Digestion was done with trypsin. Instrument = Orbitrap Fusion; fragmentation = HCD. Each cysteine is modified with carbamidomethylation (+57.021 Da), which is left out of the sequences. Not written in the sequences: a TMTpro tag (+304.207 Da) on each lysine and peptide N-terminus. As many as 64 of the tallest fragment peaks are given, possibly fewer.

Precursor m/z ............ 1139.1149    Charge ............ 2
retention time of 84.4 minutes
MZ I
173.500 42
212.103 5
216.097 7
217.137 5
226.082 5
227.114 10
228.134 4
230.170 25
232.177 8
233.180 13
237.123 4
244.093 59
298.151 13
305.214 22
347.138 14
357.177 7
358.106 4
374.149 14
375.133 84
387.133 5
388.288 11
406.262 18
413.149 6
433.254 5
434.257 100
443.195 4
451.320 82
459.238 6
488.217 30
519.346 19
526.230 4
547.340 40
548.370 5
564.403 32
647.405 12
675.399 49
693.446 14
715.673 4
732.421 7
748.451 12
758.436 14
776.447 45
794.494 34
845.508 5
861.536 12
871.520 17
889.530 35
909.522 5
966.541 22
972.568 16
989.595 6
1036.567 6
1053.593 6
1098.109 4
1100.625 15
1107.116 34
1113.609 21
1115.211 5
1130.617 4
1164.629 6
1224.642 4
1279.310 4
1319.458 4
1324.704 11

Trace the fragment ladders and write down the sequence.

The precursor is at m/z 1139.1149, its charge is 2+, and its neutral mass is 2276.215 Da.

The y ladder begins at 19.018 (water plus a proton) and is read from the C-terminus:
y1 451.320: +432.302 = K(+304.21)
y2 564.403: +113.083 = L/I
y3 693.446: +129.043 = E
y4 794.494: +101.048 = T
y5 909.522: +115.028 = D
y6 966.541: +57.019 = G
y7 1113.609: +147.068 = F
From the last y ion to the whole peptide (MH+): 1163.61 = an open gap

In the b series, reading runs from the N-terminus and begins at a proton (1.007):
b1 434.257: +433.250 = E with the terminal +304.21
b2 547.340: +113.083 = L/I
b3 675.399: +128.059 = Q
b4 776.447: +101.048 = T
b5 889.530: +113.083 = L/I
b6 1036.567: +147.037 = M(+15.99)
b7 1164.629: +128.062 = Q

The match is EIQTLM[+15.9949]QFGDTEIK (calculated mass 2276.222 Da). The ladders do not distinguish L from I.

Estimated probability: 99%
Assigned peaks:
305.214	whole tag
406.262	a1
434.257	b1
451.320	y1
519.346	a2
547.340	b2
564.403	y2
647.405	a3
675.399	b3
693.446	y3
748.451	a4
758.436	b4-H2O
776.447	b4
794.494	y4
861.536	a5
871.520	b5-H2O
889.530	b5
909.522	y5
966.541	y6
972.568	b6-CH4SO
1036.567	b6
1100.625	b7-CH4SO
1107.116	parent-CH4SO++
1113.609	y7
1164.629	b7
1224.642	y8-NH3
1324.704	y9-CH4SO